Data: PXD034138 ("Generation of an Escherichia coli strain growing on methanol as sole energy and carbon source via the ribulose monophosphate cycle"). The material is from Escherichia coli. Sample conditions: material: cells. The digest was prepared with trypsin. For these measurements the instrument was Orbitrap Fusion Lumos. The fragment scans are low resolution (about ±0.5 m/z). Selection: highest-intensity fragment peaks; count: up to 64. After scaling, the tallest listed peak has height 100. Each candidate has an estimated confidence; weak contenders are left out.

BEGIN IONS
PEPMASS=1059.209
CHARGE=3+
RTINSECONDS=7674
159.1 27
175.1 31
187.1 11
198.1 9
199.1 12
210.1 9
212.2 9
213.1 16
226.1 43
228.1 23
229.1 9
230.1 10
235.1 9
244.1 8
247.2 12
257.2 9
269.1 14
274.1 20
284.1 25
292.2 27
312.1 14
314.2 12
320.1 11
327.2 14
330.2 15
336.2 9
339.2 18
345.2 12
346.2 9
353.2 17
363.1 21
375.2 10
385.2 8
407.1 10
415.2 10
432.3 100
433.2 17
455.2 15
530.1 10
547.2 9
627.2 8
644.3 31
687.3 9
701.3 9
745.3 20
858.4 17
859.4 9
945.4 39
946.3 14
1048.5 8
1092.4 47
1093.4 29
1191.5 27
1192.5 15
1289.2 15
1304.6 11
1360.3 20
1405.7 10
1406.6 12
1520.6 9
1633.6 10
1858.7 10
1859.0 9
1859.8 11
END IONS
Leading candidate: YKAFDGYWGTKPQIDTLVFSITPDASVR
Estimated confidence: near certain, 99%
Formula: C148H219N35O43
Calculated monoisotopic mass: 3174.6026 Da
Order not shown by the fragments: Y1-K2, F4-K11, P12-I14, A25-S26
Marked peaks: 159.1 [immonium W], 175.1 [y1+], 274.1 [y2+], 292.2 [b2+], 345.2 [b3-H2O+], 363.1 [b3+], 415.2 [y4-NH3+], 432.3 [y4+], 433.2 [y4+ M+1], 530.1 [y5-NH3+], 547.2 [y5+], 627.2 [y6-NH3+], 644.3 [y6+], 745.3 [y7+], 858.4 [y8+], 859.4 [y8+ M+1], 945.4 [y9+], 946.3 [y9+ M+1], 1092.4 [y10+], 1093.4 [y10+ M+1], 1191.5 [y11+], 1192.5 [y11+ M+1], 1304.6 [y12+], 1405.7 [y13+], 1520.6 [y14+], 1859.0 [y17+]